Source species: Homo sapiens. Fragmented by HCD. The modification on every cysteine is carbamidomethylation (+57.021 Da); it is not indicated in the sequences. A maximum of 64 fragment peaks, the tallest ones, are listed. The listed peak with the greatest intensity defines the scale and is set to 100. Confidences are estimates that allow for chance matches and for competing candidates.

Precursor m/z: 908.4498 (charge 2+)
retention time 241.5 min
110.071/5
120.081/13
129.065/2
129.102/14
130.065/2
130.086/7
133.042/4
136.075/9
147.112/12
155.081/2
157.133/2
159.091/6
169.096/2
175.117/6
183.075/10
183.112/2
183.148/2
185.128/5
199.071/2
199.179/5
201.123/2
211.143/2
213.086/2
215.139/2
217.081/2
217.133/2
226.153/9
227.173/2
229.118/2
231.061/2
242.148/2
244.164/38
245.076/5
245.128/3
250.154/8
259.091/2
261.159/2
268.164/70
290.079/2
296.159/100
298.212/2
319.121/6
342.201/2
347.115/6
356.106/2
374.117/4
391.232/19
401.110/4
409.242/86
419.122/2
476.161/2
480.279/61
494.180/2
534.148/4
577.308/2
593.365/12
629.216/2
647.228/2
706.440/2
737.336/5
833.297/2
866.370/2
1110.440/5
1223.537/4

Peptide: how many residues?
Peptide length = 15 residues.

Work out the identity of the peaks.
y1+ +K	147.112
y2+ +P	244.164
y3+ +F	391.232
y4+ +W	577.308
y5+ +C	737.336
y6+ +E	866.370
y8+ +DE	1110.440
y9+ +L	1223.537
b3+ +(ac)-PGV	296.159
b4+ +L	409.242
b5+ +A	480.279
b6+ +L	593.365
b7+ +L	706.440
y1-H2O+	129.102
y1-NH3+	130.086
y2-H2O+	226.153
a2+	169.096
a3+	268.164
internal LA-CO	157.133
internal LA	185.128
internal LL-CO	199.179
internal LD-CO	201.123
internal DE-CO	217.081
internal FP-CO	217.133
internal LL	227.173
internal LD	229.118
internal DE	245.076
internal FP	245.128
internal EE	259.091
internal EC	290.079
internal LAL	298.212
internal CW-CO	319.121
internal LLD	342.201
internal CW	347.115
internal DEE-H2O	356.106
internal DEE	374.117
internal EEC-H2O	401.110
internal EEC	419.122
internal ECW	476.161
internal CWF	494.180
internal DEEC	534.148
immonium F	120.081
immonium C(cam)	133.042
immonium W	159.091

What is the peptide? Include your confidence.
(ac)-PGVLALLDEECWFPK (prob. 0.99)